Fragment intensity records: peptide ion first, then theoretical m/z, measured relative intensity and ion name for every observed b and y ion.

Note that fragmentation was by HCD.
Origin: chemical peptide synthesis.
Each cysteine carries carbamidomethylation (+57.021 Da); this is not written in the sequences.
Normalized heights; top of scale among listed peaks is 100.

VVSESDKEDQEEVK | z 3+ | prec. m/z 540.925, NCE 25
* "711.815","100" "y12²⁺"
* "761.349","13" "y13²⁺"
* "199.144","12" "b2"
* "603.778","5" "y10²⁺"
* "668.299","3" "y11²⁺"
* "246.181","2" "y2"
* "147.113","1" "y1"
* "876.395","1" "y7"
* "632.325","1" "y5"
* "747.352","1" "y6"
* "560.262","1" "y9²⁺"
* "502.748","1" "y8²⁺"
* "286.176","1" "b3"
* "1004.490","1" "y8"
* "504.266","1" "y4"
* "375.224","1" "y3"
* "1206.548","1" "y10"
* "1119.516","1" "y9"
* "688.297","1" "b12²⁺"
* "623.775","1" "b11²⁺"
* "1375.586","1" "b12"
* "495.225","1" "b9²⁺"
* "415.219","1" "b4"
* "559.254","1" "b10²⁺"
* "437.711","1" "b8²⁺"
* "874.415","1" "b8"
* "745.373","1" "b7"

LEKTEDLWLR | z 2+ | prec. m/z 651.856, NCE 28
* "530.793","100" "y8²⁺"
* "932.484","82" "y7"
* "1060.579","33" "y8"
* "831.436","33" "y6"
* "595.314","26" "y9²⁺"
* "243.134","17" "b2"
* "587.366","16" "y4"
* "702.393","13" "y5"
* "175.119","10" "y1"
* "474.282","10" "y3"
* "472.277","8" "b4"
* "371.229","7" "b3"
* "288.203","6" "y2"
* "716.346","6" "b6"
* "1189.621","4" "y9"
* "601.319","3" "b5"
* "1015.509","2" "b8"
* "1128.594","2" "b9"

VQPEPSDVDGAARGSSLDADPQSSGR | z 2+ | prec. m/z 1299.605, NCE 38
* "631.316","100" "y6"
* "816.390","15" "y17²⁺"
* "817.380","7" "y8"
* "1967.894","5" "b20"
* "923.438","4" "y19²⁺"
* "175.119","4" "y1"
* "228.134","4" "b2"
* "1072.994","2" "y22²⁺"
* "1781.830","2" "b18"
* "1276.576","2" "y13"
* "232.140","1" "y2"
* "406.204","1" "y4"
* "1186.042","1" "y24²⁺"
* "319.172","1" "y3"
* "746.343","1" "y7"
* "1219.555","1" "y12"

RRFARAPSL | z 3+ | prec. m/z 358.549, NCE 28
* "132.102","100" "y1"
* "316.187","40" "y3"
* "157.108","40" "b2²⁺"
* "428.257","39" "b7²⁺"
* "344.212","38" "b5²⁺"
* "761.430","27" "y7"
* "379.730","19" "b6²⁺"
* "614.362","18" "y6"
* "219.134","16" "y2"
* "387.224","8" "y4"
* "471.773","7" "b8²⁺"
* "459.269","6" "y8²⁺"
* "266.161","6" "b4²⁺"
* "531.315","5" "b4"
* "460.278","5" "b3"
* "543.325","4" "y5"
* "272.166","3" "y5²⁺"
* "313.210","3" "b2"

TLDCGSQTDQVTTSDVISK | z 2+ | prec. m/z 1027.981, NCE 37
* "234.145","100" "y2"
* "215.139","66" "b2"
* "850.452","62" "y8"
* "347.229","58" "y3"
* "330.166","44" "b3"
* "446.297","34" "y4"
* "648.356","32" "y6"
* "749.404","31" "y7"
* "147.113","24" "y1"
* "561.324","21" "y5"
* "949.520","18" "y9"
* "1293.653","17" "y12"
* "1192.606","13" "y11"
* "1077.579","8" "y10"
* "490.197","6" "b4"
* "978.383","5" "b9"
* "863.356","5" "b8"
* "762.309","5" "b7"
* "1508.744","4" "y14"

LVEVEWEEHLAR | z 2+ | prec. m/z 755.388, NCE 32
* "1069.506","100" "y8"
* "940.464","99" "y7"
* "213.160","83" "b2"
* "1297.617","71" "y10"
* "342.202","71" "b3"
* "754.384","52" "y6"
* "1168.575","51" "y9"
* "625.342","36" "y5"
* "496.299","33" "y4"
* "649.312","17" "y10²⁺"
* "175.119","16" "y1"
* "246.156","16" "y2"
* "359.240","13" "y3"
* "584.791","12" "y9²⁺"
* "470.735","11" "y7²⁺"
* "441.271","11" "b4"
* "535.257","10" "y8²⁺"
* "698.846","9" "y11²⁺"
* "1151.537","5" "b9"
* "570.313","4" "b5"
* "1396.686","4" "y11"
* "885.435","2" "b7"
* "756.393","2" "b6"
* "1264.621","1" "b10"
* "1014.478","1" "b8"

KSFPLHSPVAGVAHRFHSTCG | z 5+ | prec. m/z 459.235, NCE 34
* "497.279","100" "b9²⁺"
* "399.219","99" "b7²⁺"
* "447.745","93" "b8²⁺"
* "355.703","64" "b6²⁺"
* "236.070","62" "y2"
* "573.340","45" "b5"
* "614.786","41" "y11²⁺"
* "536.741","37" "y9²⁺"
* "561.309","32" "b11²⁺"
* "363.203","32" "b3"
* "650.304","29" "y12²⁺"
* "532.798","23" "b10²⁺"
* "797.430","19" "b7"
* "460.255","18" "b4"
* "501.222","13" "y8²⁺"
* "337.118","12" "y3"
* "216.134","11" "b2"
* "710.398","11" "b6"
* "586.275","9" "y10²⁺"
* "748.365","9" "y14²⁺"
* "499.246","6" "y14³⁺"
* "431.243","6" "b13³⁺"
* "623.673","6" "b17³⁺"
* "424.150","6" "y4"
* "573.943","5" "y16³⁺"
* "864.378","4" "y7"

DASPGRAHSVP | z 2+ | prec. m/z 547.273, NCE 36
* "116.071","100" "y1"
* "440.207","95" "b9²⁺"
* "187.071","84" "b2"
* "396.691","72" "b8²⁺"
* "820.442","47" "y8"
* "274.103","34" "b3"
* "978.475","33" "b10"
* "879.407","26" "b9"

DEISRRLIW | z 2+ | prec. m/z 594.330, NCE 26
* "536.817","100" "y8²⁺"
* "492.285","39" "b8²⁺"
* "472.295","34" "y7²⁺"
* "205.097","15" "y1"
* "245.077","6" "b2"
* "435.743","5" "b7²⁺"
* "379.201","4" "b6²⁺"
* "318.181","3" "y2"

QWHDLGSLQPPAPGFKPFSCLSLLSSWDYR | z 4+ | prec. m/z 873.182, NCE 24
* "809.072","100" "y21³⁺"
* "1065.511","46" "b9"
* "533.259","29" "b9²⁺"
* "1213.104","23" "y21²⁺"
* "813.353","22" "y6"
* "855.430","14" "b23³⁺"
* "926.437","14" "y7"
* "338.182","12" "y2"
* "1080.533","12" "y18²⁺"
* "1164.578","12" "y20²⁺"
* "937.453","11" "b8"
* "726.321","10" "y5"
* "665.831","7" "b12²⁺"
* "639.289","6" "y4"
* "816.402","6" "b15²⁺"
* "1126.553","5" "y9"
* "175.119","5" "y1"
* "469.230","5" "b8²⁺"
* "581.786","4" "b10²⁺"
* "680.315","3" "b5"
* "452.204","2" "b3"
* "453.209","2" "y3"
* "227.108","2" "y3²⁺"

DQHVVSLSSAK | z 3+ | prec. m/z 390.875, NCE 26
* "392.214","100" "y4"
* "592.330","55" "y6"
* "381.152","51" "b3"
* "480.220","48" "b4"
* "305.182","23" "y3"
* "505.298","22" "y5"
* "666.321","19" "b6"
* "147.113","18" "y1"
* "218.150","17" "y2"
* "579.289","15" "b5"
* "464.267","7" "y9²⁺"
* "196.611","5" "y4²⁺"
* "691.398","5" "y7"
* "253.153","4" "y5²⁺"
* "296.669","3" "y6²⁺"
* "333.664","3" "b6²⁺"